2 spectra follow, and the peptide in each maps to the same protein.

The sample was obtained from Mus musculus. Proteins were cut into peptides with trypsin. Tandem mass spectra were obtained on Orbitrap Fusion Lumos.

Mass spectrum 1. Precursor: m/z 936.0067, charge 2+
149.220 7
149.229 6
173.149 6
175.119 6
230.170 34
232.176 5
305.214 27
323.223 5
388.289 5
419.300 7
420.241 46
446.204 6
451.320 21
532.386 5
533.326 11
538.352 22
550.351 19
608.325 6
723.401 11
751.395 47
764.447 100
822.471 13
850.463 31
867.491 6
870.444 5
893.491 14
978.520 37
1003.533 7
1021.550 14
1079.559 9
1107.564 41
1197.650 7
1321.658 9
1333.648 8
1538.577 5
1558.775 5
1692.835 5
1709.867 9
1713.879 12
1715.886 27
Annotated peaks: 451.320 y(1); 538.352 y(2); 764.447 y(4); 893.491 y(5); 1021.550 y(6); 420.241 b(1); 533.326 b(2); 751.395 b(3); 850.463 b(4); 978.520 b(5); 1107.564 b(6); 1333.648 b(8); 1003.533 y(6)-H2O; 1321.658 y(8)-NH3; 723.401 a(3); 822.471 a(4); 446.204 int. W(diox)VQ; 305.214 tag ion
Sequence: (tmtpro)-DIW(diox)VQEPESK(tmtpro), probability 0.90

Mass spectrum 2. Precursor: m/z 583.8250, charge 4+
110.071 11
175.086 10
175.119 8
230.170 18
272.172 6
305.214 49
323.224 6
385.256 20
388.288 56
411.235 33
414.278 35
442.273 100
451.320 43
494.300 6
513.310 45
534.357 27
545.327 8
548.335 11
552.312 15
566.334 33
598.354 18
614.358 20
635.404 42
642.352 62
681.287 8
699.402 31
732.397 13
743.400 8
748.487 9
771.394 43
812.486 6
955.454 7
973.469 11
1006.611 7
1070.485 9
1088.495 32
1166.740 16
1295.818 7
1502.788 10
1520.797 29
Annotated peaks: 451.320 y(1); 598.354 y(2); 699.402 y(3); 812.486 y(4); 442.273 b(1); 513.310 b(2); 642.352 b(3); 771.394 b(4); 973.469 b(5); 1088.495 b(6); 1520.797 b(7); 534.357 y(2)-CH4SO; 635.404 y(3)-CH4SO; 748.487 y(4)-CH4SO; 1295.818 y(6)-CH4SO; 955.454 b(5)-H2O; 1070.485 b(6)-H2O; 1502.788 b(7)-H2O; 414.278 a(1); 614.358 a(3); 743.400 a(4); 548.335 int. DK(tmtpro); 110.071 immonium H; 305.214 tag ion
Sequence: (tmtpro)-HAEEW(ox)DK(tmtpro)ITM(ox)K(tmtpro), probability 0.90

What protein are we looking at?
Amine oxidase [flavin-containing] A (Maoa, Q64133).

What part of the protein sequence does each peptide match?
HAEEWDKITMK (148-158), DIWVQEPESK (470-479).

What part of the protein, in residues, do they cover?
covered=21; length=526 residues; coverage=4%